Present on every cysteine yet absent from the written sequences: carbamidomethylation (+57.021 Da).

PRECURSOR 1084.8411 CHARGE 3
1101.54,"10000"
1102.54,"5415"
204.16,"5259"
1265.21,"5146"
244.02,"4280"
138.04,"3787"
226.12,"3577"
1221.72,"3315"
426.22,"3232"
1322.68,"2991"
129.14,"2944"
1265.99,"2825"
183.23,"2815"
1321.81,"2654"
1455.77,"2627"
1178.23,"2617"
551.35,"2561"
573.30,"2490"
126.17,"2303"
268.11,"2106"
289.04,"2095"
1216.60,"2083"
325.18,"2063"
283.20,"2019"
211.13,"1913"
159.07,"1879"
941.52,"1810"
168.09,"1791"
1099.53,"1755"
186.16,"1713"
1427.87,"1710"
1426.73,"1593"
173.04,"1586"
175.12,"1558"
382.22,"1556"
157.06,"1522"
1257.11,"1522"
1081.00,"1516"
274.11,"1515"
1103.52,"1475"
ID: GVSVGPILSSSASDIFCDNEN(deam)GPNFLFHNR at M+1
Conf.: 85%
Modifications: deamidation on N21 | Calculated monoisotopic mass: 3250.4989 Da | From protein: Cartilage acidic protein 1 (CRTAC1, Q9NQ79) | Position in protein: 242-271 | Neutral mass: 3251.501 Da (M+1 peak) | Order taken from the database: G1-V2, V4-G5, P6-I7, S11-I15, F16-E20, G22-L26
Fragment ions: a2 129.14, b2 157.06, y1 175.12, b3-H2O 226.12, b3 244.02, y2 289.04, b4-H2O 325.18, b5-H2O 382.22, y3 426.22, y9++ 551.35, y4 573.30, y15++ 941.52, y9 1101.54, y9 isotope 1102.54, y20++ 1178.23, y10 1216.60, y21++ 1221.72, y22++ 1265.21, y23++ 1321.81, y25++ 1426.73

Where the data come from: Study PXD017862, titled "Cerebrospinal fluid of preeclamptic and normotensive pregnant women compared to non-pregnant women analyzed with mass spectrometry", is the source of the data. The sample comes from Homo sapiens. Sample conditions: material: cerebrospinal fluid; clinical group: non-pregnant. For digestion, trypsin was used. MS2 spectra: HCD, acquired on Orbitrap Fusion Lumos. MS2 resolution: low (0.5 m/z tolerance).